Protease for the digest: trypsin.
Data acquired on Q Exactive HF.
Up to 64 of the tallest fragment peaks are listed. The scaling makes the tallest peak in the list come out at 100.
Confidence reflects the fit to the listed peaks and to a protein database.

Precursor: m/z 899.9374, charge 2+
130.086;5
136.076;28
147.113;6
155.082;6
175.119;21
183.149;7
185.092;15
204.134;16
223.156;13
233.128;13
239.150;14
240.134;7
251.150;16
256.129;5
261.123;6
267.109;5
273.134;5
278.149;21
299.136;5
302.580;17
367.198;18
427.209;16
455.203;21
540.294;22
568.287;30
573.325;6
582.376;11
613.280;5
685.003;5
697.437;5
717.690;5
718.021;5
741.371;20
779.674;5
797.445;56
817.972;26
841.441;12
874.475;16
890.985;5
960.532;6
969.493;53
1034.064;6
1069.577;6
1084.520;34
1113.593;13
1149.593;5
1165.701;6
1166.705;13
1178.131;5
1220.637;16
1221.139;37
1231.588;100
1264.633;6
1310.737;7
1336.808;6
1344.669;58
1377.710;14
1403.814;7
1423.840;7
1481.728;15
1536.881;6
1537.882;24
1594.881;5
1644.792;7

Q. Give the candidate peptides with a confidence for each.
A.
1. GPYHLFDGDGMLHALR (99%)

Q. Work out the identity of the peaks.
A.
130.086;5 [none]
136.076;28 [imm(Y)]
147.113;6 [none]
155.082;6 [b2]
175.119;21 [y1]
183.149;7 [none]
185.092;15 [none]
204.134;16 [none]
223.156;13 [internal-HL-CO]
233.128;13 [internal-PY-CO]
239.150;14 [none]
240.134;7 [none]
251.150;16 [internal-HL]
256.129;5 [none]
261.123;6 [internal-PY]
267.109;5 [none]
273.134;5 [none]
278.149;21 [none]
299.136;5 [none]
302.580;17 [none]
367.198;18 [none]
427.209;16 [a4]
455.203;21 [b4]
540.294;22 [a5]
568.287;30 [b5]
573.325;6 [none]
582.376;11 [none]
613.280;5 [none]
685.003;5 [none]
697.437;5 [none]
717.690;5 [none]
718.021;5 [none]
741.371;20 [y13(2+)]
779.674;5 [none]
797.445;56 [y7]
817.972;26 [none]
841.441;12 [none]
874.475;16 [none]
890.985;5 [none]
960.532;6 [none]
969.493;53 [y9]
1034.064;6 [none]
1069.577;6 [none]
1084.520;34 [y10]
1113.593;13 [none]
1149.593;5 [none]
1165.701;6 [none]
1166.705;13 [none]
1178.131;5 [none]
1220.637;16 [none]
1221.139;37 [none]
1231.588;100 [y11]
1264.633;6 [none]
1310.737;7 [none]
1336.808;6 [none]
1344.669;58 [y12]
1377.710;14 [none]
1403.814;7 [none]
1423.840;7 [none]
1481.728;15 [y13]
1536.881;6 [none]
1537.882;24 [none]
1594.881;5 [none]
1644.792;7 [y14]

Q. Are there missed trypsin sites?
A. No, none.

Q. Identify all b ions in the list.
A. b2, b4 and b5.

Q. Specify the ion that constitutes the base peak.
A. The peak at m/z 1231.588 belongs to y11, i.e. the last 11 residues (FDGDGMLHALR), charge 1+.